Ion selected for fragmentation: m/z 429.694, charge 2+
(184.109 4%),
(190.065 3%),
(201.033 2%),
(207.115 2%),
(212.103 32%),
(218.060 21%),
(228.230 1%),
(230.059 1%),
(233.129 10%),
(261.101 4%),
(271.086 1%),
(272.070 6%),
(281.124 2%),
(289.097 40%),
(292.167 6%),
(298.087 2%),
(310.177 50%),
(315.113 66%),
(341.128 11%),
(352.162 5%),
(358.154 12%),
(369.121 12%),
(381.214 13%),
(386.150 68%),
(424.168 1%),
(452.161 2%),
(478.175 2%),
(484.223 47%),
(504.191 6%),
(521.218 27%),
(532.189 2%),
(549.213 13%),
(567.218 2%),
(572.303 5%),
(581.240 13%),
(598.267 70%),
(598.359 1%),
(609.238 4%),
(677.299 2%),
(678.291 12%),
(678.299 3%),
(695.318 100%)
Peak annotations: y2+ (310.177), y3+ (381.214), y4+ (484.223), y5+ (598.267), y6+ (695.318), b4+ (478.175), b5+ (549.213), y2-H2O+ (292.167), y5-NH3+ (581.240), y6-NH3+ (678.291), b5-NH3+ (532.189), a2+ (233.129), a5+ (521.218), int(PN-CO) (184.109), int(NC-CO) (190.065), int(PN) (212.103), int(NC) (218.060), int(NCA) (289.097), int(PNC) (315.113), int(PNCA) (386.150), int(NCAY) (452.161)
Top hit: YPNCAYK
Reliability: 99%
Other possibilities: -
Modifications: none; Chemical formula: C39H55N9O11S; Matched intensity: 88%; Bonds covered: 5 of 6; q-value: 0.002; Source protein: Ribonuclease pancreatic (RNASE1, P61823); Location: 118-124; Protein's organism: Bos taurus; Measured neutral mass: 857.373 Da; Order taken from the database: Y6-K7

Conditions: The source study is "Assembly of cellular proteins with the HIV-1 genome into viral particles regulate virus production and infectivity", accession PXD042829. Taxon: Homo sapiens. The sample: strain: SupT1; material: virion RNA interactome capture eluate (oligo(dT) capture of purified viral particles). Enzyme: trypsin. Instrument for these spectra: Q Exactive. Fragment peaks have been charge-reduced to 1+ wherever their charge could be determined.